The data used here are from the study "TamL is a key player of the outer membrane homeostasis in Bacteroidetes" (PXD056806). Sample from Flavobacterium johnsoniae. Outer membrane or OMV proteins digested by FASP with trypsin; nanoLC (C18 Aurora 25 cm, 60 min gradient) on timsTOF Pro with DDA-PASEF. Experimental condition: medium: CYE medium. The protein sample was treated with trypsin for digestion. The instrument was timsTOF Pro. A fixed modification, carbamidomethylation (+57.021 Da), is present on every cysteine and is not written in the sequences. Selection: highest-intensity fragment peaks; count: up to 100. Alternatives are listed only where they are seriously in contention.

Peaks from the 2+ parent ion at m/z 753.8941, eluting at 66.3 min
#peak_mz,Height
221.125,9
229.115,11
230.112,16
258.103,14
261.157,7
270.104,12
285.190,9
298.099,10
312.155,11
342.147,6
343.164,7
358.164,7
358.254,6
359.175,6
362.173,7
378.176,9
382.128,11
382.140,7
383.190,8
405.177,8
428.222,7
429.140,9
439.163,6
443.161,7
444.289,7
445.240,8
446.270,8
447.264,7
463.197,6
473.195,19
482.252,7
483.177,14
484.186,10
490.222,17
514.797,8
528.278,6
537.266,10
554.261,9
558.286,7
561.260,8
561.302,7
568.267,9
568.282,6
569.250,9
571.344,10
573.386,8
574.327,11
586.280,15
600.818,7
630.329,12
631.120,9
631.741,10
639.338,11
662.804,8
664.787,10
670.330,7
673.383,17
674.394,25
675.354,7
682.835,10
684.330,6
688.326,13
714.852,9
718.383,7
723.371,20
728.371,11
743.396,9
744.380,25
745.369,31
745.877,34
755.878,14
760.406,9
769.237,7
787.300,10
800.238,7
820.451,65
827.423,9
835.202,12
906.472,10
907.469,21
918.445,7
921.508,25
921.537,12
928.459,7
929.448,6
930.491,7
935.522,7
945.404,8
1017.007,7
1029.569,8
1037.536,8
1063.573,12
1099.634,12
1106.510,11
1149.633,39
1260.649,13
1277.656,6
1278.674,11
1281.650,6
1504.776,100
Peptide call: TQQDITFINDIAK (prob. 0.99)
Mods: none
Calculated monoisotopic mass: 1505.7726 Da
Mass error: +0.7 ppm
Cleavages seen: 5 of 12
Precursor neutral mass: 1505.774 Da
Fragment ions: b2+ = 230.112, b4+ = 473.195, a5+ = 558.286, b5-H2O+ = 568.267, b5-NH3+ = 569.250, b5+ = 586.280, y11-H2O++ = 630.329, y11++ = 639.338, y6+ = 673.383, precursor-NH3++ = 745.369, precursor-NH3++ isotope = 745.877, y7+ = 820.451, y8+ = 921.508, y11-NH3+ = 1260.649, y11+ = 1277.656